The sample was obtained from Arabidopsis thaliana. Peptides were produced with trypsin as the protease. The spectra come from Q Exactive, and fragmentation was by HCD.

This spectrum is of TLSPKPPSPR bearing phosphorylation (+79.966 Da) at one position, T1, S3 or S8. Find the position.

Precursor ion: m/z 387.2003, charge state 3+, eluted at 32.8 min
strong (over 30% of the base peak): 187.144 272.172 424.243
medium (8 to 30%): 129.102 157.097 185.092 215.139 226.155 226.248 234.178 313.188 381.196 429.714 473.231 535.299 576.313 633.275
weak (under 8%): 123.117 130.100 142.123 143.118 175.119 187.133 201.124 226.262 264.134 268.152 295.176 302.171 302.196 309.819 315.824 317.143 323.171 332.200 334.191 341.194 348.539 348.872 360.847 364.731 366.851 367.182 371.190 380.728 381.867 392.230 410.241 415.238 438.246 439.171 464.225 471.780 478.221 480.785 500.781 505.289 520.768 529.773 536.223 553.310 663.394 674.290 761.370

The modified site is S8, giving TLSPKPPS[+79.9663]PR. The site that agrees with y5++ at 317.143, y7++ at 429.714 and y5+ at 633.275 is S8 and not S3. Judged by b2+ at 215.139, y8++ at 473.231 and y5+ at 633.275, the fit is to S8 and not to T1.

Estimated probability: 99%
Ion assignments:
* 187.14 = a2+
* 424.24 = y8-H3PO4++
* 272.17 = y2+
* 633.28 = y5+
* 473.23 = y8++
* 215.14 = b2+
* 535.30 = y5-H3PO4+
* 226.16 = PK internal
* 185.09 = SP internal
* 429.71 = y7++
* 157.10 = SP-CO internal
* 313.19 = SPK internal
* 438.25 = y4-H3PO4+
* 332.20 = y6-H3PO4++
* 317.14 = y5++
* 268.15 = y5-H3PO4++
* 295.18 = SPK-H2O internal
* 380.73 = y7-H3PO4++
* 663.39 = y6-H3PO4+
* 302.17 = b3+
* 480.79 = y9-H3PO4++
* 464.23 = y8-H2O++
* 341.19 = y3-H3PO4+
* 439.17 = y3+
* 536.22 = y4+
* 315.82 = y8+++
* 520.77 = y9-H2O++
* 529.77 = y9++
* 201.12 = LS internal
* 761.37 = y6+
* 410.24 = SPKP internal
* 175.12 = y1+